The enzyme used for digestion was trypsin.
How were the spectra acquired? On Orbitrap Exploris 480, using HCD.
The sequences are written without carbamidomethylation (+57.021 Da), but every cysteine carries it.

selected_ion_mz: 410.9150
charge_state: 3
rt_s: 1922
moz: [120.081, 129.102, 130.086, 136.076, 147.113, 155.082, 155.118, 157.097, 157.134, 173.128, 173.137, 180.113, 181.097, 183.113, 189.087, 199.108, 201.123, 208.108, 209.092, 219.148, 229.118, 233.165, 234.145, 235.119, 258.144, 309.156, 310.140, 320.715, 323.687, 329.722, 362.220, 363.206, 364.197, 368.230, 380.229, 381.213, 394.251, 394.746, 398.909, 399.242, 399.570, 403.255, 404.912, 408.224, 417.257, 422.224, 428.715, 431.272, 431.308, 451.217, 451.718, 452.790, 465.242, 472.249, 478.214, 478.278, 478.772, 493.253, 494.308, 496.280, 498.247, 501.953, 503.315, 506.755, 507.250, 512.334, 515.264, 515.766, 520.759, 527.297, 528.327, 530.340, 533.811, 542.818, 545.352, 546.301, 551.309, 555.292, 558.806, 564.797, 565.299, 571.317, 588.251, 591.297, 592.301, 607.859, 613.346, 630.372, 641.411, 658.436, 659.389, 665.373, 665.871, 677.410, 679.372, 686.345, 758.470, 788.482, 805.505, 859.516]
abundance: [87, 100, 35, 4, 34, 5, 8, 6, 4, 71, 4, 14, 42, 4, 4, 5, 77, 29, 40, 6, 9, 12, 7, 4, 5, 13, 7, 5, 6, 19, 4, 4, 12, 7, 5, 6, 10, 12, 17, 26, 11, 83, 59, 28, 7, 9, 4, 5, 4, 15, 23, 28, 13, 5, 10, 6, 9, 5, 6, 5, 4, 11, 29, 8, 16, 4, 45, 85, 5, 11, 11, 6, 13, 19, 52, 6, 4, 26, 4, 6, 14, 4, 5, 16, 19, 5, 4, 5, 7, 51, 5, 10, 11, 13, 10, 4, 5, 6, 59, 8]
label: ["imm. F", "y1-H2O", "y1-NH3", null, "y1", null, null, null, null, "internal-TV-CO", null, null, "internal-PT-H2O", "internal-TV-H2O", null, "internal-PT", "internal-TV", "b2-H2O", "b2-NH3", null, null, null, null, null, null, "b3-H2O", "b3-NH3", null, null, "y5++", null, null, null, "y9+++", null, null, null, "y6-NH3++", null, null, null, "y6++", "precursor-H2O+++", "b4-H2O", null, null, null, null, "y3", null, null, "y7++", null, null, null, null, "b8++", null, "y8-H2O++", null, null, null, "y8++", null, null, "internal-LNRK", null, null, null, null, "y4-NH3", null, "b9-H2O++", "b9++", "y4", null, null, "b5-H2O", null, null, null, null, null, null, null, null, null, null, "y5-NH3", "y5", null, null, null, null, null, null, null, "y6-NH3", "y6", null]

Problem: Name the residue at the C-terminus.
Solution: It is lysine (K).

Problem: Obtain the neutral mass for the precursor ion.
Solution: The neutral mass is 1229.723 Da, from (m/z − 1.00728) × 3.

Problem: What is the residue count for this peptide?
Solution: 10 residues long.

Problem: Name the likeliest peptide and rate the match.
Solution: QPTVFLNRKK
Match confidence: secure, 99%